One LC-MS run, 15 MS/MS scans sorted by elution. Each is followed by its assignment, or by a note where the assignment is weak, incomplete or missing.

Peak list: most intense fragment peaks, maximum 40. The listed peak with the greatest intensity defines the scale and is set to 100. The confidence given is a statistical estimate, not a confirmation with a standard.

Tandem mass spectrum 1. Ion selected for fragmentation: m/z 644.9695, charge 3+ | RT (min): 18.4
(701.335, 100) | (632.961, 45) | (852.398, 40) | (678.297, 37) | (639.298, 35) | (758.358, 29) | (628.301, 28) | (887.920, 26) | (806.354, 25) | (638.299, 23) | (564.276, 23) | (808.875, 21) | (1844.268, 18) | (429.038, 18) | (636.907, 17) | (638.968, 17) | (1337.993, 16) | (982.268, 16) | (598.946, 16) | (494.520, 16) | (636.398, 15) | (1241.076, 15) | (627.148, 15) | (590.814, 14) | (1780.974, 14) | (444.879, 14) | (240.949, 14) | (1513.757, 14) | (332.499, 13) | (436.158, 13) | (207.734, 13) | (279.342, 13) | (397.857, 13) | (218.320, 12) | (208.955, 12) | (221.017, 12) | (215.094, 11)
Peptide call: SAASTNPDRVQGAGGQNM[Oxidation]R (90%)
Modified residues: oxidation on M18
Protein's organism: Mus musculus
Order not shown by the fragments: S1-A2, P7-Q11, G12-A13, G14-R19
Peaks accounted for:
678.297: y6
806.354: y8 +GA
701.335: y13^2+
758.358: y14^2+ +N
808.875: y15^2+ +T
852.398: y16^2+ +S
887.920: y17^2+ +A
564.276: b11^2+
628.301: b13^2+ +GA
638.968: precursor-18^3+
639.298: precursor-17^3+

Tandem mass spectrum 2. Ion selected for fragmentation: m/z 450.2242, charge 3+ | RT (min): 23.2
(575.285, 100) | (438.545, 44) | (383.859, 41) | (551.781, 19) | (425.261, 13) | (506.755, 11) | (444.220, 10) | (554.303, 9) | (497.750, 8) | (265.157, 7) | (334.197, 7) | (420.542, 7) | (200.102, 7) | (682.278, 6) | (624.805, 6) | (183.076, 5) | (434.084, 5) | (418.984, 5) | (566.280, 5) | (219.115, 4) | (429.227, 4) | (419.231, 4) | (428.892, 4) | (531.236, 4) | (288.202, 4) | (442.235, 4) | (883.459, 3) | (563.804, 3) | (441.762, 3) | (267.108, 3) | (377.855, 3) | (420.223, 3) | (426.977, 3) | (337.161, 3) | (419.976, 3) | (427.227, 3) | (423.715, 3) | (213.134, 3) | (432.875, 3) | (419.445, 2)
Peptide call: AQHESELEHLR (99%)
Modified residues: none
Protein's organism: Mus musculus
Order not shown by the fragments: A1-Q2, S5-E6, L10-R11
Peaks accounted for:
288.202: y2 +LR
425.261: y3 +H
213.134: y3^2+
554.303: y4 +E
334.197: y5^2+ +L
883.459: y7 +SE
442.235: y7^2+
506.755: y8^2+ +E
575.285: y9^2+ +H
383.859: y9^3+
200.102: b2 +AQ
337.161: b3 +H
682.278: b6 +ESE
531.236: b9^2+ +LEH
497.750: y8-18^2+
566.280: y9-18^2+
183.076: b2-17
444.220: precursor-18^3+
267.108: int HE

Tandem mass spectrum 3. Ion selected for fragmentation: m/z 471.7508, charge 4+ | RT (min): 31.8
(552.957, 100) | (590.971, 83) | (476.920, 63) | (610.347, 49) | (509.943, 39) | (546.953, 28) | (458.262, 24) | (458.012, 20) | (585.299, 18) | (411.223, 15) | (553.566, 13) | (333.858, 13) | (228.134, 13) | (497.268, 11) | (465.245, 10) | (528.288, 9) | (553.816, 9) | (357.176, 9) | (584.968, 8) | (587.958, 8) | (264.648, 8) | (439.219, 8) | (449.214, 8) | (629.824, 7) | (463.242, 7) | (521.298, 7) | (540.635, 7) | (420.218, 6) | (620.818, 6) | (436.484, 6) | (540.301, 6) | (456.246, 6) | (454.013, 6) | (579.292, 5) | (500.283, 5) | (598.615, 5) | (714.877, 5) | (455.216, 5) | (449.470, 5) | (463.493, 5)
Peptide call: INEVGLSGDHRPHPTVR (90%)
Modified residues: none
Protein's organism: Mus musculus
Order not shown by the fragments: G5-L6, S7-D9, H10-R17
Peaks accounted for:
500.283: y8^2+
333.858: y8^3+
629.824: y11^2+ +SGD
420.218: y11^3+
714.877: y13^2+ +GL
476.920: y13^3+
509.943: y14^3+ +V
552.957: y15^3+ +E
590.971: y16^3+ +N
228.134: b2 +IN
357.176: b3 +E
456.246: b4 +V
620.818: y11-18^2+
439.219: b4-17

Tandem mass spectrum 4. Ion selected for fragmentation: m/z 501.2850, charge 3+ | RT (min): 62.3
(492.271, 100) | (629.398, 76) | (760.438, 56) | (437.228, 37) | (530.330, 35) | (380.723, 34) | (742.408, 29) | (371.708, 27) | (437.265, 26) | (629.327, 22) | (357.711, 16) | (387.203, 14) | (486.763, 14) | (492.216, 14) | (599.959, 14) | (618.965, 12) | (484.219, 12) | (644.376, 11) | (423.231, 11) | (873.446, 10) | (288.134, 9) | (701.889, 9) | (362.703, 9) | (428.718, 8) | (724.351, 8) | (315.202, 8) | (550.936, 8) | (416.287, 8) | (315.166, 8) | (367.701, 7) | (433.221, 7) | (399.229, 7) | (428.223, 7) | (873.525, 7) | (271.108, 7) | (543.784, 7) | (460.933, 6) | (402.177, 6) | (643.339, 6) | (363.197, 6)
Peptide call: VDKQSALMVNGVLK (99%)
Modified residues: none
Protein's organism: Mus musculus
Order not shown by the fragments: K3-A6, G11-K14
Peaks accounted for:
416.287: y4
530.330: y5 +N
629.398: y6 +V
315.202: y6^2+
760.438: y7 +M
380.723: y7^2+
873.525: y8 +L
437.265: y8^2+
644.376: y12^2+
701.889: y13^2+ +D
629.327: b6
315.166: b6^2+
742.408: b7 +L
371.708: b7^2+
873.446: b8 +M
437.228: b8^2+
486.763: b9^2+ +V
543.784: b10^2+ +N
362.703: b7-18^2+
363.197: b7-17^2+
428.223: b8-18^2+
428.718: b8-17^2+
402.177: int MVNG

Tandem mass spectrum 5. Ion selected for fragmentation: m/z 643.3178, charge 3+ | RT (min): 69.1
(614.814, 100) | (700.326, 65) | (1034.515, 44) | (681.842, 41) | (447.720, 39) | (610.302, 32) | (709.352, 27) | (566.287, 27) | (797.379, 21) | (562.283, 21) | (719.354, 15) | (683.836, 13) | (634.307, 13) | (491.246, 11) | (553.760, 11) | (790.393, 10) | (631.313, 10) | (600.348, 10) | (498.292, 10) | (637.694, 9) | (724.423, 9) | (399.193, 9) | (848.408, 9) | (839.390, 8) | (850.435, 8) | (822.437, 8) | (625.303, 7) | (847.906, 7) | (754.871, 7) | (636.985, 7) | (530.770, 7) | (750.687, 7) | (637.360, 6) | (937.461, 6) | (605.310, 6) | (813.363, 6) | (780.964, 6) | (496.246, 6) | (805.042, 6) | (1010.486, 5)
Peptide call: IERGEDPPPDIFAAADSK (99%)
Modified residues: none
Protein's organism: Mus musculus
Order not shown by the fragments: I1-D6, S17-K18
Peaks accounted for:
491.246: y5
562.283: y6 +A
709.352: y7 +F
822.437: y8 +I
937.461: y9 +D
1034.515: y10 +P
566.287: y11^2+ +P
614.814: y12^2+ +P
700.326: b6
797.379: b7 +P
399.193: b7^2+
447.720: b8^2+ +P
496.246: b9^2+ +P
553.760: b10^2+ +D
610.302: b11^2+ +I
683.836: b12^2+ +F
719.354: b13^2+ +A
754.871: b14^2+ +A
790.393: b15^2+ +A
847.906: b16^2+ +D
839.390: b16-17^2+
848.408: b16^2+ M+1

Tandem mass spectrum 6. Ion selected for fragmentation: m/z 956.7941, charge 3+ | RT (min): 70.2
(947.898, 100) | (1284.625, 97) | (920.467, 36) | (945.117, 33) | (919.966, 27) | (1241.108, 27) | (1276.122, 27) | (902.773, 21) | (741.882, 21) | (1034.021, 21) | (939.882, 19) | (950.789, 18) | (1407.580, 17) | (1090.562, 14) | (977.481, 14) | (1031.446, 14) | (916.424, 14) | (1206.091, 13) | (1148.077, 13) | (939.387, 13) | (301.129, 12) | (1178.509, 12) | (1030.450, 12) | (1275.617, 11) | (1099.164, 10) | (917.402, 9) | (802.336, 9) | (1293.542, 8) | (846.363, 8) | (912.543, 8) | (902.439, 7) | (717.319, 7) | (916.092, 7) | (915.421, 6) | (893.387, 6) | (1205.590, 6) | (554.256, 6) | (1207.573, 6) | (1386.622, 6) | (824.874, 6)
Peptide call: YHSADDILDAGLDQQQRPQYIHER (90%)
Modified residues: none
Protein's organism: Mus musculus
Order not shown by the fragments: A10-D13, Q14-R24
Peaks accounted for:
741.882: y11^2+
919.966: y15^2+
977.481: y16^2+ +D
1034.021: y17^2+ +L
1090.562: y18^2+ +I
1148.077: y19^2+ +D
1205.590: y20^2+ +D
1241.108: y21^2+ +A
1284.625: y22^2+ +S
902.439: y23^3+ +H
301.129: b2 +YH
802.336: b7
915.421: b8 +L
1030.450: b9 +D
1386.622: b13
1275.617: y22-18^2+
1276.122: y22-17^2+
950.789: precursor-18^3+
902.773: y23^3+ M+1
920.467: y15^2+ M+1
1031.446: b9 M+1
1206.091: y20^2+ M+1

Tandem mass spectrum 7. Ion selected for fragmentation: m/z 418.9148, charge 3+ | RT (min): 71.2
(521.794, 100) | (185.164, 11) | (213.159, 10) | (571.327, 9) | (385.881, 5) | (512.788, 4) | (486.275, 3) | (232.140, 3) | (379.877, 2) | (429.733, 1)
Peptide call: IVALNAHTFLR (90%)
Modified residues: none
Order not shown by the fragments: N5-R11
Peaks accounted for:
429.733: y7^2+
486.275: y8^2+ +L
521.794: y9^2+ +A
571.327: y10^2+ +V
213.159: b2 +IV
512.788: y9-18^2+
185.164: a2

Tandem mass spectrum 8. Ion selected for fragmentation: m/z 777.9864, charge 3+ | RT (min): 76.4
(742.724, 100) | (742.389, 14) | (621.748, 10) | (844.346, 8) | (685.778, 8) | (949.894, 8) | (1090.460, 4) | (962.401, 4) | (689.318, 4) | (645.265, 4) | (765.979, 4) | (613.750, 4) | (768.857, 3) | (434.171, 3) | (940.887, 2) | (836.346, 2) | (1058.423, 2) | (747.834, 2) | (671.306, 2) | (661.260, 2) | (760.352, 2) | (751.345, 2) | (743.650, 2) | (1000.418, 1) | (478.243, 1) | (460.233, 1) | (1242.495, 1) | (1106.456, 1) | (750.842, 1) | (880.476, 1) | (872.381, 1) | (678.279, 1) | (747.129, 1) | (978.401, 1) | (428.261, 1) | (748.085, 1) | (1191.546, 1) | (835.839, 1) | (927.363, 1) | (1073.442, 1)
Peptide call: NSMTPNPGYQPSMNTSDM[Oxidation]MGR (45%); else NSMTPNPGYQPSMNTSDMM[Oxidation]GR (40%)
Protein's organism: Mus musculus
Peaks accounted for, assuming the first:
927.363: y8
1242.495: y11 +PSM
621.748: y11^2+
685.778: y12^2+ +Q
844.346: y15^2+ +PGY
949.894: y17^2+ +PN
1000.418: y18^2+ +T
434.171: b4
645.265: b6 +PN
962.401: b9 +PGY
1090.460: b10 +Q
835.839: y15-17^2+
940.887: y17-18^2+
1073.442: b10-17
836.346: y15-17^2+ M+1

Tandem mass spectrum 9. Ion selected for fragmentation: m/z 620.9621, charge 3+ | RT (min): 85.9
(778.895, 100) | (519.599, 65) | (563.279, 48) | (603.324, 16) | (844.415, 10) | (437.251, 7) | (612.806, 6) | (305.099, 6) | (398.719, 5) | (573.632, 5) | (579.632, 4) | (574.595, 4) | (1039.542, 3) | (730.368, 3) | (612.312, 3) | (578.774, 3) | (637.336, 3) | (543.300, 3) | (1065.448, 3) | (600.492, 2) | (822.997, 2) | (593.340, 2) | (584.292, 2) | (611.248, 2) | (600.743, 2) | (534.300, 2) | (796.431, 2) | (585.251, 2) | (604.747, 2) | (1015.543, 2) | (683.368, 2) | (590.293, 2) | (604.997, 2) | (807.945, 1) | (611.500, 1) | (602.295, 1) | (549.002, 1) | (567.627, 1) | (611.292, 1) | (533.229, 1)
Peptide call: [Acetyl]-MMPGETHPAAPGPADLAR (90%)
Modified residues: acetylation on the N-terminus
Protein's organism: Mus musculus
Order not shown by the fragments: G4-E5, T6-A10, P11-R18
Peaks accounted for:
796.431: y8
398.719: y8^2+
637.336: y13^2+
730.368: y15^2+ +GE
778.895: y16^2+ +P
519.599: y16^3+
844.415: y17^2+ +M
563.279: y17^3+
305.099: b2 +[Acetyl]-MM
1065.448: b10
533.229: b10^2+

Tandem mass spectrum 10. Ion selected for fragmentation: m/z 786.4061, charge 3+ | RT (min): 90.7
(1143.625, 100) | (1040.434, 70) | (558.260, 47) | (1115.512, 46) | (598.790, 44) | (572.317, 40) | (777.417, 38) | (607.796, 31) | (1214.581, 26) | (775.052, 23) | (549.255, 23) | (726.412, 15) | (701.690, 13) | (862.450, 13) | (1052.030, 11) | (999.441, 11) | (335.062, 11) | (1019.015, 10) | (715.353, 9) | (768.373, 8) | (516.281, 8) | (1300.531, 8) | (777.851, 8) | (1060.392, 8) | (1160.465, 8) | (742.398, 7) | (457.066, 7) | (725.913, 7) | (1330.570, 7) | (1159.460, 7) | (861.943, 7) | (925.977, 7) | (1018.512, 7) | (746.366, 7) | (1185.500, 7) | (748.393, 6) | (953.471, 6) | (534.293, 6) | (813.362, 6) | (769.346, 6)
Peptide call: ASNMKAPGEQTVPALNLQNAFR (90%)
Modified residues: none
Order not shown by the fragments: A1-T11, P13-L15, N16-L17, N19-A20, F21-R22
Peaks accounted for:
862.450: y7
1143.625: y10 +PAL
572.317: y10^2+
1115.512: b11
558.260: b11^2+
1214.581: b12 +V
607.796: b12^2+
861.943: b17^2+
925.977: b18^2+ +Q
1018.512: b20^2+ +NA
549.255: b11-18^2+
598.790: b12-18^2+
1019.015: b20^2+ M+1

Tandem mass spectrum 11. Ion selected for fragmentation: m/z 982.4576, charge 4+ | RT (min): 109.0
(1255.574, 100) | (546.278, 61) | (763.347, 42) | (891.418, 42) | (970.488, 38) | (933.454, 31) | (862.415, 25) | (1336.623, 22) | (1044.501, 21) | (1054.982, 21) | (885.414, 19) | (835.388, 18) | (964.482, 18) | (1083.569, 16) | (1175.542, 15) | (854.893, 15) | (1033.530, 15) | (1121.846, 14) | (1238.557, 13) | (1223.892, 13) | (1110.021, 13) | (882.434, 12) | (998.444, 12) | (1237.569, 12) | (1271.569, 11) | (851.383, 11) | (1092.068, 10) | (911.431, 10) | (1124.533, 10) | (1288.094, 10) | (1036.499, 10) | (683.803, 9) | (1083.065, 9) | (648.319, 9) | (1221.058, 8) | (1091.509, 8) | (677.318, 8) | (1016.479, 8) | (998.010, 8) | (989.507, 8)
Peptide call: VSAPPGSSAQQNMPPQMM[Oxidation]GGPIQASAEVAQQGTMWQGR (85%)
Modified residues: oxidation on M18
Protein's organism: Mus musculus
Order not shown by the fragments: V1-Q10, Q11-N12, P15-Q16, G19-A29, G32-T33, W35-R38
Peaks accounted for:
546.278: y4
677.318: y5 +M
835.388: y7 +GT
1091.509: y9 +QQ
1036.499: y20^2+
1110.021: y21^2+ +M[Oxidation]
1175.542: y22^2+ +M
1288.094: y24^2+ +PQ
1336.623: y25^2+ +P
882.434: b10
1124.533: b12 +QN
1255.574: b13 +M
1237.569: b13-18
1238.557: b13-17

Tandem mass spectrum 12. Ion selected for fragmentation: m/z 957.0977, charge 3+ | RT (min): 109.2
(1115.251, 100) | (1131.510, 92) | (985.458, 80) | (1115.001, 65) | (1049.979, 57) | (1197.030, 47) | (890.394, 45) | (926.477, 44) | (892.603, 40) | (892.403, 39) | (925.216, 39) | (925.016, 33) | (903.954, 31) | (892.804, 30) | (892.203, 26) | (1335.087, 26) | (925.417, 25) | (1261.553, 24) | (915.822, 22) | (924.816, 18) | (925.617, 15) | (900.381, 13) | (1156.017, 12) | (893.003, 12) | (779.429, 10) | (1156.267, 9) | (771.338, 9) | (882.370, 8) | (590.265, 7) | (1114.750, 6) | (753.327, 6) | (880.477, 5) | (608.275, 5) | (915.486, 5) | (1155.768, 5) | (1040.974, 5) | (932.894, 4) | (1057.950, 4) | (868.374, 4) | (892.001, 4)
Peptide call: SIFEMYEPSELESSHLTDQDNEIR (90%)
Modified residues: none
Protein's organism: Mus musculus
Order not shown by the fragments: S1-I2, P8-R24
Peaks accounted for:
985.458: y17^2+
1049.979: y18^2+ +E
1131.510: y19^2+ +Y
1197.030: y20^2+ +M
1261.553: y21^2+ +E
1335.087: y22^2+ +F
890.394: y22^3+
608.275: b5
771.338: b6 +Y
900.381: b7 +E
1040.974: y18-18^2+
590.265: b5-18
753.327: b6-18
882.370: b7-18

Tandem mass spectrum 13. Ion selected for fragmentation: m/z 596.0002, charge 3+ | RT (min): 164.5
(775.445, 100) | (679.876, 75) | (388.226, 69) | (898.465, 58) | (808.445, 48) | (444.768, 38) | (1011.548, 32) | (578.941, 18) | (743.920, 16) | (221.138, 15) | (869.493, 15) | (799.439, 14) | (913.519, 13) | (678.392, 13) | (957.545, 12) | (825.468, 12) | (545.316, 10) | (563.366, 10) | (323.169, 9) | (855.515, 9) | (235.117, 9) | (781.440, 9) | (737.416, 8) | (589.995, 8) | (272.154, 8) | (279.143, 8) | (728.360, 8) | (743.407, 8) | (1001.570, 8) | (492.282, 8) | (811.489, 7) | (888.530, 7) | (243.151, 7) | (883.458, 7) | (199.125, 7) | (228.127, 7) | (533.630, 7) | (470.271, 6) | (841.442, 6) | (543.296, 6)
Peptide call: GIEKPPFELPDFIKR (99%)
Modified residues: none
Protein's organism: Mus musculus
Order not shown by the fragments: G1-I2, P5-E8, F12-R15
Peaks accounted for:
563.366: y4
678.392: y5 +D
775.445: y6 +P
388.226: y6^2+
888.530: y7 +L
444.768: y7^2+
679.876: y11^2+
743.920: y12^2+ +K
808.445: y13^2+ +E
898.465: b8
1011.548: b9 +L
799.439: y13-18^2+
589.995: precursor-18^3+

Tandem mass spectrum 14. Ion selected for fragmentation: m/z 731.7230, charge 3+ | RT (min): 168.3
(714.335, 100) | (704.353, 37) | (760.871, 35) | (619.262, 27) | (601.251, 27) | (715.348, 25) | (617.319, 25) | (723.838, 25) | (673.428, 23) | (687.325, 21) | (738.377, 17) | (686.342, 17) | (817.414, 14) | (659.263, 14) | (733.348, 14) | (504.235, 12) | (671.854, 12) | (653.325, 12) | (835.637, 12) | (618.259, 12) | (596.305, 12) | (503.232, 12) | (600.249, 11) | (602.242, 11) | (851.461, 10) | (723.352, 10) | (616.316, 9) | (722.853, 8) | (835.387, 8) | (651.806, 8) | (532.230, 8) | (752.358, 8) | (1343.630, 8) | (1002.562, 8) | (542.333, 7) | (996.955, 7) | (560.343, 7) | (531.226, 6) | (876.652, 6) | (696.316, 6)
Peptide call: LIFSVISQNPNELSDFTLR (90%)
Modified residues: none
Protein's organism: Mus musculus
Order not shown by the fragments: L1-V5, S7-Q8, P10-E12, S14-R19
Peaks accounted for:
738.377: y6
851.461: y7 +L
596.305: y10^2+ +PNE
653.325: y11^2+ +N
760.871: y13^2+ +SQ
817.414: y14^2+ +I
560.343: b5
673.428: b6 +I
1002.562: b9 +SQN
752.358: y13-17^2+
542.333: b5-18

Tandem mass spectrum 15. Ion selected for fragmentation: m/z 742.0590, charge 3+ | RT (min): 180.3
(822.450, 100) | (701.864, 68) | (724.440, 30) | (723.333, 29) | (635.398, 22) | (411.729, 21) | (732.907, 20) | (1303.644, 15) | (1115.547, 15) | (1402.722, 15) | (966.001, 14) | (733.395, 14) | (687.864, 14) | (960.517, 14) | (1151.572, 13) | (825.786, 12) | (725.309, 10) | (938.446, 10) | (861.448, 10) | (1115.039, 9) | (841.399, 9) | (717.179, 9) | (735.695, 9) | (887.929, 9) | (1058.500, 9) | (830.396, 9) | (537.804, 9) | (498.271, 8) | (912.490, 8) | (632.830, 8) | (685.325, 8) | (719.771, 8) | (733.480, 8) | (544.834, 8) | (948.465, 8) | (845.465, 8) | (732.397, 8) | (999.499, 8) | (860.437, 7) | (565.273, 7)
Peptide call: ISYQQLGAVLDDVPVQGFFK (90%)
Modified residues: none
Protein's organism: Mus musculus
Order not shown by the fragments: I1-A8, P14-Q16, G17-K20
Peaks accounted for:
498.271: y4
822.450: y7 +PVQ
411.729: y7^2+
1151.572: y10 +DDV
632.830: y11^2+ +L
861.448: b8
960.517: b9 +V
1303.644: b12 +LDD
1402.722: b13 +V

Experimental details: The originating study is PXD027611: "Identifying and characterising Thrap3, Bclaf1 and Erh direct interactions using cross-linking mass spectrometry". The sample is from Mus musculus. Conditions of this sample: strain: mouse embryonic stem cells; material: nuclear extract; treatment: DSSO cross-linking; extract: anti-ARID1A immunoprecipitation, high-pH reversed-phase fractionated. Peptides were generated by digestion with trypsin. Mass spectrometer Orbitrap Fusion Lumos, fragmentation CID.